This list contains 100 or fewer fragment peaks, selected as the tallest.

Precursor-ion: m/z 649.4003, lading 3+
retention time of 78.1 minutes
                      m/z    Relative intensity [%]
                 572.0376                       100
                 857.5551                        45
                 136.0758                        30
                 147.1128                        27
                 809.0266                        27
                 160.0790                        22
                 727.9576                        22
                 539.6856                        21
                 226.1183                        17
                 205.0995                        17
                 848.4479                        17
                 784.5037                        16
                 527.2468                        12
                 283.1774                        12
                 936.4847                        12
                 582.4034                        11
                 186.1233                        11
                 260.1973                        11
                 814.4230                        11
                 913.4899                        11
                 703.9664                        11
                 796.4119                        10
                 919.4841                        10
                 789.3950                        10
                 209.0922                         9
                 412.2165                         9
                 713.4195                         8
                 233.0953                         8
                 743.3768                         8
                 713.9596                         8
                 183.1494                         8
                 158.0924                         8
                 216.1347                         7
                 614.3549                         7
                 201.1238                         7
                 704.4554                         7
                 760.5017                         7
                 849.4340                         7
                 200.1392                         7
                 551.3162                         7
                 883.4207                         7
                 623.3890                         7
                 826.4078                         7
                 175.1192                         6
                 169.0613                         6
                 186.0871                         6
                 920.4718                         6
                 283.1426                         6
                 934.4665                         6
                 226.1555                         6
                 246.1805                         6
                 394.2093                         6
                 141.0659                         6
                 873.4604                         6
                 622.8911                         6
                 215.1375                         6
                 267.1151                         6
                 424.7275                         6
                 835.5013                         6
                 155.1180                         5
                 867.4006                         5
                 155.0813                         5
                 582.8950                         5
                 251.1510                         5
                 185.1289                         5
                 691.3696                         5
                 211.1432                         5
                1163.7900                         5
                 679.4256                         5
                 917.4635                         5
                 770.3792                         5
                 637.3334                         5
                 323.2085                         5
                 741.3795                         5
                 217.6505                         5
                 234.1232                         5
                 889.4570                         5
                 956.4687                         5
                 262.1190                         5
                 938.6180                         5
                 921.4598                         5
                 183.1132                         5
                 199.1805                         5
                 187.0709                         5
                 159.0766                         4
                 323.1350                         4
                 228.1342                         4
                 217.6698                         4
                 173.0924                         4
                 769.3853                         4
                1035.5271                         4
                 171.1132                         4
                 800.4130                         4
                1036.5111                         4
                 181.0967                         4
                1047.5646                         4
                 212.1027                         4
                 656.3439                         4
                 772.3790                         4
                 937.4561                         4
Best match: MTPPIKDLLPRLTPILK, 90%
Modifications: none | Calculated monoisotopic mass: 1945.1798 Da | Matched intensity: 32% | Protein match: Splicing factor 3B subunit 1 (Sf3b1, Q99NB9) | Taxon: Mus musculus | Neutral mass: 1945.179 Da | Order taken from the database: M1-T2, K6-D7, L8-I15
Interpreted peaks:
ion	m/z
y1	147.11
a2	205.10
b2	233.10
y2	260.20
y14³⁺	539.69
y15³⁺	572.04
y10²⁺	582.40
y12²⁺	703.97
y13²⁺	760.50
y14²⁺	809.03
y15²⁺	857.56
y10	1163.79

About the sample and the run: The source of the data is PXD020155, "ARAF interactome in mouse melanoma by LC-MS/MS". Organism: Mus musculus. The proteins were cleaved with trypsin. Instrument: Q Exactive HF-X; fragmentation: HCD.